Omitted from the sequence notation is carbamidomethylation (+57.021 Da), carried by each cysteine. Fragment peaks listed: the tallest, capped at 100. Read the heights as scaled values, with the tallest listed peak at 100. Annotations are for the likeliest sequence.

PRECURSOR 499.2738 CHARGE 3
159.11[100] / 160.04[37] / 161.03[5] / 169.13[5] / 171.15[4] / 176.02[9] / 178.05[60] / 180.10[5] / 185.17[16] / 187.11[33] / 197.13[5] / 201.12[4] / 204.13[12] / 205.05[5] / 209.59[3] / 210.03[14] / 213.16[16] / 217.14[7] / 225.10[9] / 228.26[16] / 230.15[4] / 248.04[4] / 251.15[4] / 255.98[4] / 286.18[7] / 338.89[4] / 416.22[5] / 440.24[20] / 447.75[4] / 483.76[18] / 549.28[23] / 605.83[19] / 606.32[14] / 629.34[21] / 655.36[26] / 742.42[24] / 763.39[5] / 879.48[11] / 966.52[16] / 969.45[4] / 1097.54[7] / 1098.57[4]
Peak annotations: 204.13 [y2 +GK]; 416.22 [y4 +PD]; 629.34 [y6 +GR]; 742.42 [y7 +L]; 879.48 [y8 +H]; 440.24 [y8^2+]; 966.52 [y9 +S]; 483.76 [y9^2+]; 1097.54 [y10 +M]; 549.28 [y10^2+]; 605.83 [y11^2+ +L]; 655.36 [y12^2+ +V]; 187.11 [b2 +SV]; 286.18 [b3 +V]; 159.11 [a2]; 185.17 [int. VL-CO]; 213.16 [int. VL]; 225.10 [int. SH]; 251.15 [int. HL]
Top candidate: SVVLMSHLGRPDGK (99%)
Mods: none
Chemical formula: C64H110N20O19S
Theoretical neutral mass: 1494.7977 Da
Precursor error: +1.3 ppm
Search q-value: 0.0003

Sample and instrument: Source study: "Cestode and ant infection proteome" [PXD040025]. Sample species: Temnothorax nylanderi. Haemolymph in ammonium bicarbonate, reduced (DTT), alkylated (iodoacetamide), LysC/trypsin digested, C18 StageTip; nanoLC 50 cm C18, 90 min gradient, Orbitrap Exploris 480 Top20 DDA with HCD. Protease used: trypsin. Dissociation method: HCD.